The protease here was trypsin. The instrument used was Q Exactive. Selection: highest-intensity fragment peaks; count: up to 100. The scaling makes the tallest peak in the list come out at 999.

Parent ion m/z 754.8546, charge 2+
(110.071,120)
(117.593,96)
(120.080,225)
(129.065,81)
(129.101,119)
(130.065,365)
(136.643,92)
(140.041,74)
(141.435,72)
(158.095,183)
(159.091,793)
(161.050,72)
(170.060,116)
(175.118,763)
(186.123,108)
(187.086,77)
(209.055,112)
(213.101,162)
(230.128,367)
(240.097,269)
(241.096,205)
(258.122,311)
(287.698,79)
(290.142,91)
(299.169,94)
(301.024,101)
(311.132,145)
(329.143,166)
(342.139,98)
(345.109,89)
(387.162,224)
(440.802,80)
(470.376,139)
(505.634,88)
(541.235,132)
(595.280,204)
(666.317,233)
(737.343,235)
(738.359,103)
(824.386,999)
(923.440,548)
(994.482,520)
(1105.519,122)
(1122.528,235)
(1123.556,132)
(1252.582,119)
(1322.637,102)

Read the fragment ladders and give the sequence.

Precursor m/z = 754.8546, charge = 2+, neutral mass = 1507.695 Da.

y series read C-terminus first; origin at water plus a proton (19.018):
y1 175.118: +156.100 = R
y2 290.142: +115.024 = D
y ion 595.280: +305.138 = a gap, not read here
y ion 666.317: +71.037 = A
y ion 737.343: +71.026 = A
y ion 824.386: +87.043 = S
y ion 923.440: +99.054 = V
y ion 994.482: +71.042 = A
y ion 1122.528: +128.046 = Q
Subtract the last y ion from the whole peptide (MH+): 386.17 = a gap, not read here

The b ions, taken from the N-terminus, build up from a proton (1.007):
b2 258.122: +257.115 = tentatively A + W, or E + Q, order unknown
b3 387.162: +129.040 = E

The steps fix {257.115}EQAVSAA{305.138}DR, where a mass stands for residues that they leave open.

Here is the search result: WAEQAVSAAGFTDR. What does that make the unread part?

- WA: calculated 257.116, observed 257.115
- GFT: calculated 305.138, observed 305.138
Whole peptide: calculated 1507.706 Da, measured 1507.695.

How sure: 99%
Peak identities:
120.080: imm. F
129.065: int AG
158.095: y1-NH3
159.091: imm. W
175.118: y1
230.128: a2
258.122: b2
290.142: y2
299.169: int QAV
311.132: int AEQ-H2O
329.143: int AEQ
387.162: b3
595.280: y5
666.317: y6
737.343: y7
824.386: y8
923.440: y9
994.482: y10
1105.519: y11-NH3
1122.528: y11
1322.637: y13